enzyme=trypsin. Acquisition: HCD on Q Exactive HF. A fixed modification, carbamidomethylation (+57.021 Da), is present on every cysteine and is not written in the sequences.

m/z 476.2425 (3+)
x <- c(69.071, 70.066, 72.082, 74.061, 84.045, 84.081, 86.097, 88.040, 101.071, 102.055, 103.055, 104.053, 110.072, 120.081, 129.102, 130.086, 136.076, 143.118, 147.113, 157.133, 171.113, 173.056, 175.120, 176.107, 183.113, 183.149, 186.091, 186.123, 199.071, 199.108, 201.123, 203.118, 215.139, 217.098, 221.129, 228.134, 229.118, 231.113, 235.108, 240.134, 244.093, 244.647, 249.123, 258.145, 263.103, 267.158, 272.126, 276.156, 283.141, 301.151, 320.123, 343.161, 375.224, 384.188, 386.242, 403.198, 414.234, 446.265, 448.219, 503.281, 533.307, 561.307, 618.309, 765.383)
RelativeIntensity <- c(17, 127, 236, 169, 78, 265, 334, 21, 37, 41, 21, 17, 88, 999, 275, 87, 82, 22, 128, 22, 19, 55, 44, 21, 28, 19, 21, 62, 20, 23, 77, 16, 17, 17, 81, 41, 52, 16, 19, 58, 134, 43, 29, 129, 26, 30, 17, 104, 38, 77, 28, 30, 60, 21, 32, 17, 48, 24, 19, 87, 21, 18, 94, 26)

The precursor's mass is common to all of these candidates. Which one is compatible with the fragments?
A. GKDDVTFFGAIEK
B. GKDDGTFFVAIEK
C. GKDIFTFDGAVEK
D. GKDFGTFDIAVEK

(C)
Matches among the b and y ions: 5 for A, 5 for B, 12 for C and 8 for D.

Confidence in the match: 99%
Interpreted peaks: immonium V at 72.082 | y1^2 at 74.061 | immonium E-H2O at 84.045 | immonium K-NH3 at 84.081 | immonium L/I at 86.097 | immonium D at 88.040 | immonium E at 102.055 | immonium F at 120.081 | y1-H2O at 129.102 | y1-NH3 at 130.086 | int(AV-CO) at 143.118 | y1 at 147.113 | int(AV) at 171.113 | int(DG) at 173.056 | b2 at 186.123 | b4-NH3^2 at 199.108 | int(DI-CO) at 201.123 | int(FT-CO) at 221.129 | int(GAV) at 228.134 | int(DI) at 229.118 | int(FT-H2O) at 231.113 | int(FD-CO) at 235.108 | int(DGA) at 244.093 | int(FT) at 249.123 | y2-H2O at 258.145 | int(FD) at 263.103 | y2 at 276.156 | b3-H2O at 283.141 | b3 at 301.151 | int(FDG) at 320.123 | int(DGAV) at 343.161 | y3 at 375.224 | a4 at 386.242 | b4 at 414.234 | y4 at 446.265 | y5 at 503.281 | a5 at 533.307 | b5 at 561.307 | y6 at 618.309 | y7 at 765.383